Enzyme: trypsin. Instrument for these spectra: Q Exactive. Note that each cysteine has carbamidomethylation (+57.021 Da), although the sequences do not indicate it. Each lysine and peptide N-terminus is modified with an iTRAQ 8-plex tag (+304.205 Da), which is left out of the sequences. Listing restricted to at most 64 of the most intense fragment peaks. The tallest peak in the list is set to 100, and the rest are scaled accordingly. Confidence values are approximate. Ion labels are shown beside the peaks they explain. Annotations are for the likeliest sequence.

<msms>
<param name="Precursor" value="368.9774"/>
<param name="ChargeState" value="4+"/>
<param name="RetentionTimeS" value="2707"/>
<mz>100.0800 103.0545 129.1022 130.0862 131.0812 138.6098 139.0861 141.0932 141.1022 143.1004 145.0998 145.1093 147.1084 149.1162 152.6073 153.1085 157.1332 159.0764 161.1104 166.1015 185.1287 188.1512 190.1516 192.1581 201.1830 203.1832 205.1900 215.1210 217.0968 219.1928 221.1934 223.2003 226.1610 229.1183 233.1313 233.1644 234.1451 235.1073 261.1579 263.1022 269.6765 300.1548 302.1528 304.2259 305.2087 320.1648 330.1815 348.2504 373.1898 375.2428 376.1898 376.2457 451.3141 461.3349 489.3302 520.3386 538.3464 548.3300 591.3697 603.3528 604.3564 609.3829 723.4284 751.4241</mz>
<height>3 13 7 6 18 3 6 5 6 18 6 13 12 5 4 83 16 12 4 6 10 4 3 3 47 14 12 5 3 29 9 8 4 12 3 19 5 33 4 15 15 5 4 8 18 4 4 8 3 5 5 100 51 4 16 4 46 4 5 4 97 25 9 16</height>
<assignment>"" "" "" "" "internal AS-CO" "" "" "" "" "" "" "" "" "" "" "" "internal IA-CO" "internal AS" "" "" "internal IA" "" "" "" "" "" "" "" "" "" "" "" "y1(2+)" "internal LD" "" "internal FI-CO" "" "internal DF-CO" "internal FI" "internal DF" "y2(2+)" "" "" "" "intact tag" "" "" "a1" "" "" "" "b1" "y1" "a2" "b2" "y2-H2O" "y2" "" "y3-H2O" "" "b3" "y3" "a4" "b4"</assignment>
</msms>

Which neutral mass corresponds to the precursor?
By the relation M = (m/z − 1.00728) × 4, M is 1471.880 Da.

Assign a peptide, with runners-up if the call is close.
ALDFIASK
Confidence in the match: 99%

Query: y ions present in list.
y1, y2 and y3.

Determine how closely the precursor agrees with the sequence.
Since the calculated m/z is 368.9788, the error works out to -3.7 ppm.

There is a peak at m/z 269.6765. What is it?
Identity of m/z 269.6765: y2(2+) - the last 2 residues (SK), charge 2+.